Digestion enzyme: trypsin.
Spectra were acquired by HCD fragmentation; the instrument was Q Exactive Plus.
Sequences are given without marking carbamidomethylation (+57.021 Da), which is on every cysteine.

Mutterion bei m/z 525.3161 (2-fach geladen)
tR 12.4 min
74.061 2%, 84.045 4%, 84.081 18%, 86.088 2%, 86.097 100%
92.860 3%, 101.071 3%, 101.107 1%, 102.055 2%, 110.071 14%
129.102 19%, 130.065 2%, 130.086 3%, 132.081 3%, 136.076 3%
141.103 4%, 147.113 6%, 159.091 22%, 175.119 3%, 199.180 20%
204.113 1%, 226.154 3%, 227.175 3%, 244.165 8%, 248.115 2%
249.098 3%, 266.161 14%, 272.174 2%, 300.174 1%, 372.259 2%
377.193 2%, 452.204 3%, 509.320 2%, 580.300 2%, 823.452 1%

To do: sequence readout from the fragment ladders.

Taking the precursor at m/z 525.3161 with its charge of 2+, we get a neutral mass of 1048.618 Da.

y ladder, read from the C-terminal end, beginning with water plus a proton (19.018):
y1 147.113: +128.095 = K
y2 244.165: +97.052 = P
y3 372.259: +128.094 = K
y4 509.320: +137.061 = H
y6 823.452: +314.132 = possibly Q + W
Step from the last y ion to MH+: 226.17 = a mass that would fit L/I + L/I

Result: [226.17 Da][314.132 Da]HKPK, incomplete where a mass is shown.

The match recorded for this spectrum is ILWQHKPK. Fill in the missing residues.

226.17: IL, 226.168 by calculation
314.132: WQ, 314.138 by calculation
Total: 1048.618 Da calculated, 1048.618 Da from the precursor.

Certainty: very high
Fragment assignments: 84.05 Imm-Q-NH3; 84.08 Imm-K-NH3; 86.10 Imm-L/I; 101.07 Imm-Q; 101.11 Imm-K; 110.07 Imm-H; 129.10 y1-H2O+; 130.09 y1-NH3+; 147.11 y1+; 159.09 Imm-W; 199.18 a2+; 226.15 y2-H2O+; 227.18 b2+; 244.17 y2+; 266.16 internal-HK; 372.26 y3+; 452.20 internal-WQH; 509.32 y4+; 580.30 internal-WQHK; 823.45 y6+